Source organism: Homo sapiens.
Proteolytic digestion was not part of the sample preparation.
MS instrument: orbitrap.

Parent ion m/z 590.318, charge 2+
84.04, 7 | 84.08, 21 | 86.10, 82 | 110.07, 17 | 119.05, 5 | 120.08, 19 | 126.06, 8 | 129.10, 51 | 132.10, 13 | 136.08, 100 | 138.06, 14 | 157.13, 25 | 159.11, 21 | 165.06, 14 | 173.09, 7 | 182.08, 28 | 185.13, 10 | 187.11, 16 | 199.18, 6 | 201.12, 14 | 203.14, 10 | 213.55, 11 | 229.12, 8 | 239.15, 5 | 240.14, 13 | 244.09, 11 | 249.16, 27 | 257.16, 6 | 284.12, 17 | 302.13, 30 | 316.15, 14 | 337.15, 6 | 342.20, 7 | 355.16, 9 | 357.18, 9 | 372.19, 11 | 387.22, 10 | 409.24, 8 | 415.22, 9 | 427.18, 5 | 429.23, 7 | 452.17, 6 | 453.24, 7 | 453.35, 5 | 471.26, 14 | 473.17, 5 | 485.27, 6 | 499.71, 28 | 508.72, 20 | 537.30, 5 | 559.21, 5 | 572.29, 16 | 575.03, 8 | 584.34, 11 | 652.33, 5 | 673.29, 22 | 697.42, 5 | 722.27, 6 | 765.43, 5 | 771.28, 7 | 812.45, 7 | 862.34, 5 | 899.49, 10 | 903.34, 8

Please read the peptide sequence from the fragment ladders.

Precursor record: m/z 590.318 | charge 2+ | neutral mass 1178.621 Da.

The y series is read from the C-terminus and starts from water plus a proton (19.018):
y1 182.08: +163.06 = Y
y3 409.24: +227.16 = a gap, perhaps K + V
y4 537.30: +128.06 = Q
y5 652.33: +115.03 = D
y6 765.43: +113.10 = L/I
From the last y ion to the whole peptide (MH+): 414.20 = an unresolved gap

Start at 1.007 (a proton) and follow the b series from the N-terminus:
b2 187.11: +186.10 = a gap, perhaps S + V
b3 302.13: +115.02 = D
b4 415.22: +113.09 = L/I
b? 899.49: +484.27 = an unresolved gap
From the last b ion to the whole peptide (MH+ - H2O): 262.13 = a gap, perhaps V + Y

Given the precursor mass, the b ion at 899.49 and the y ion at 409.24 break bonds that are 128.09 apart: K
Given the precursor mass, the b ion at 899.49 and the y ion at 182.08 break bonds that are 99.07 apart: V

So far the sequence reads [186.10]DLLDQKVY, with masses in place of the unread parts. I and L are not distinguished.

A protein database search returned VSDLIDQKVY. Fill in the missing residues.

VS weighs 186.100, for the gap of 186.10.
Whole peptide: calculated 1178.618 Da, measured 1178.621.

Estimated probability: 99%
Peak identities: y1 = 182.08, y3 = 409.24, y4 = 537.30, y5 = 652.33, y6 = 765.43, b2 = 187.11, b3 = 302.13, b4 = 415.22, b8 = 899.49, b3-H2O = 284.12, a2 = 159.11, a4 = 387.22, internal SDL = 316.15, internal DLI = 342.20, internal IDQ = 357.18, internal DQK = 372.19, internal SDLI = 429.23, internal DQKV = 471.26, internal IDQK = 485.27, imm. Q-NH3 = 84.04, imm. K-NH3 = 84.08, imm. L/I = 86.10, imm. Y = 136.08